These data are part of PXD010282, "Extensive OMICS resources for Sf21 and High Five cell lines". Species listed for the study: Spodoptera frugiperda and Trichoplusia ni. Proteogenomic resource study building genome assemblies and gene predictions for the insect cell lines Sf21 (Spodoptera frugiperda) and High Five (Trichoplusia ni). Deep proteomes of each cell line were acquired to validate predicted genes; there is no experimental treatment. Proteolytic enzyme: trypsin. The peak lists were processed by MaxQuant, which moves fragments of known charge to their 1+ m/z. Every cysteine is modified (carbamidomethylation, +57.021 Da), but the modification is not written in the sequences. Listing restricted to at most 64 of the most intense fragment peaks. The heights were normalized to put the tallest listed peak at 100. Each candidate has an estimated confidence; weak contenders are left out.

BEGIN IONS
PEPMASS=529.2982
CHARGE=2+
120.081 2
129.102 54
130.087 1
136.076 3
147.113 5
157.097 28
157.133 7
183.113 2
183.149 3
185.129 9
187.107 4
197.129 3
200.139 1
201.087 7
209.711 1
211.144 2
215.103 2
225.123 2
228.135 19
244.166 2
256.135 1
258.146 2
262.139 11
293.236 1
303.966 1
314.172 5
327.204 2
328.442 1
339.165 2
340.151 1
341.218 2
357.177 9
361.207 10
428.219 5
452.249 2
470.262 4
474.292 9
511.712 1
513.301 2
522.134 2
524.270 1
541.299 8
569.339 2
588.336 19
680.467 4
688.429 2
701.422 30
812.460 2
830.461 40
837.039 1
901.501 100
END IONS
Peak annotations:
| m/z | ion |
|---|---|
| 129.10 | a1 |
| 130.09 | y1-NH3 |
| 147.11 | y1 |
| 157.10 | b1 |
| 187.11 | int. VD-CO |
| 200.14 | a2 |
| 201.09 | int. AE |
| 215.10 | int. VD |
| 228.14 | b2 |
| 262.14 | y2 |
| 314.17 | int. AEL |
| 327.20 | int. NLV |
| 339.17 | b3-H2O |
| 341.22 | int. LNL |
| 357.18 | b3 |
| 361.21 | y3 |
| 452.25 | b4-H2O |
| 470.26 | b4 |
| 474.29 | y4 |
| 588.34 | y5 |
| 701.42 | y6 |
| 812.46 | y7-H2O |
| 830.46 | y7 |
| 901.50 | y8 |
ID: (carb)-IAELNLVDK, 0.60; else anything else, 0.40